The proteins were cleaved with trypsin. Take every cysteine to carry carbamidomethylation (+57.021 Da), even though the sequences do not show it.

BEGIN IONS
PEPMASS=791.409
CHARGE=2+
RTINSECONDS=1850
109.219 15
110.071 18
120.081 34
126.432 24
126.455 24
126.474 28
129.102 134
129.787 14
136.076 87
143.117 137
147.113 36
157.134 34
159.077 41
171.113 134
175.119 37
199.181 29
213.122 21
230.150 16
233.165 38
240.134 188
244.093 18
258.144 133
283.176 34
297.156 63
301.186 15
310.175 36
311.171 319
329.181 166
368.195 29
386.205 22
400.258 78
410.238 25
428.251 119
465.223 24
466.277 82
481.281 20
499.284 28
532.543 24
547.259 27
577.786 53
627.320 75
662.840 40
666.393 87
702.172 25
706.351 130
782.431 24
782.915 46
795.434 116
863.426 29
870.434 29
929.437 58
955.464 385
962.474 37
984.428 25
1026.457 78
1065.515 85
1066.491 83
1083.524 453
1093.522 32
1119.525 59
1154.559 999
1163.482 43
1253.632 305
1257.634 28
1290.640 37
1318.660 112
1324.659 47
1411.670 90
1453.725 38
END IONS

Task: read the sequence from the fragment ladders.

Neutral mass 1580.803 Da (precursor m/z 791.409, 2+).

Series: y; read from: C-terminus; start: water plus a proton (19.018):
y1 147.113: +128.095 = K
y2 310.175: +163.062 = Y
y3 466.277: +156.102 = R
y5 666.393: +200.116 = possibly L/I + S, or T + V
y6 795.434: +129.041 = E
y7 955.464: +160.030 = C(+57.02)
y8 1083.524: +128.060 = Q
y9 1154.559: +71.035 = A
y10 1253.632: +99.073 = V
y11 1324.659: +71.027 = A
Intact peptide (MH+) less the final y ion: 257.15 = possibly E + K, or R + T

b ladder, starting at 1.007 for a proton, read from the N-terminus:
b2 171.113: +170.106 = possibly A + V, or G + L/I
b3 258.144: +87.031 = S
b4 329.181: +71.037 = A
b5 428.251: +99.070 = V
b6 499.284: +71.033 = A

From these steps alone: [170.106]SAVAQCE[200.116]RYK.

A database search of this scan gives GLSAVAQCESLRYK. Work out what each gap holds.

The gap of 170.106 is GL, calculated 170.106.
The gap of 200.116 is SL, calculated 200.116.
Total: 1580.798 Da calculated, 1580.803 Da from the precursor.

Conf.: confident, 99%
Identified fragments: 1154.559 (y9), 1083.524 (y8), 955.464 (y7), 311.171 (b4-H2O), 1253.632 (y10), 240.134 (b3-H2O), 329.181 (b4), 143.117 (a2), 129.102 (y1-H2O), 171.113 (b2), 258.144 (b3), 706.351 (y12^2), 428.251 (b5), 795.434 (y6), 666.393 (y5), 136.076 (imm Y), 1065.515 (y8-H2O), 1066.491 (y8-NH3), 466.277 (y3), 400.258 (a5), 627.320 (y10^2), 577.786 (y9^2), 1324.659 (y11), 159.077 (int(SA)), 662.840 (y11^2), 310.175 (y2), 147.113 (y1), 499.284 (b6), 410.238 (b5-H2O), 481.281 (b6-H2O), 230.150 (a3), 301.186 (a4)